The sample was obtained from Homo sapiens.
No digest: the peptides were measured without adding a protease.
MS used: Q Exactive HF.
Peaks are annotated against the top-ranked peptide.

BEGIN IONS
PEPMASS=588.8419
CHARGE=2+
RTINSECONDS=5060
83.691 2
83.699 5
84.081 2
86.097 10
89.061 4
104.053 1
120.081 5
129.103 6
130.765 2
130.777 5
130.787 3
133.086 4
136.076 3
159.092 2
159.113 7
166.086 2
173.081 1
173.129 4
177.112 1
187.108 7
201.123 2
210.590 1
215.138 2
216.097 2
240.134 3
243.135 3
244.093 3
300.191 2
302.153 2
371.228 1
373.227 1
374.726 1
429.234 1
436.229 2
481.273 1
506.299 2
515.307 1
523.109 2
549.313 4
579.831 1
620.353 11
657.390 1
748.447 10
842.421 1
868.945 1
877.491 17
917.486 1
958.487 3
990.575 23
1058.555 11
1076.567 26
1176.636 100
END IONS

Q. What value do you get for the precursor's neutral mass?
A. 1175.669 Da [(m/z − 1.00728) × 2].

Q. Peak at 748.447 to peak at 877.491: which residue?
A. The spacing comes out at 129.044. That corresponds to glutamate (E), residue mass 129.043.

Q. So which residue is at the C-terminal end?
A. F, that is, phenylalanine.

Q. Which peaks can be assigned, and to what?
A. y1 at 166.09, y3 at 436.23, y4 at 549.31, y5 at 620.35, y6 at 748.45, y6²⁺ at 374.73, y7 at 877.49, y8 at 990.58, b2 at 187.11, b3 at 300.19, b4 at 429.23, b7²⁺ at 371.23, b9²⁺ at 506.30, a2 at 159.11, precursor-H2O²⁺ at 579.83, Imm-K-NH3 at 84.08, Imm-L/I at 86.10, Imm-F at 120.08

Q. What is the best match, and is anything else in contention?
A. SVIEKALRNF
How sure: near certain, 99%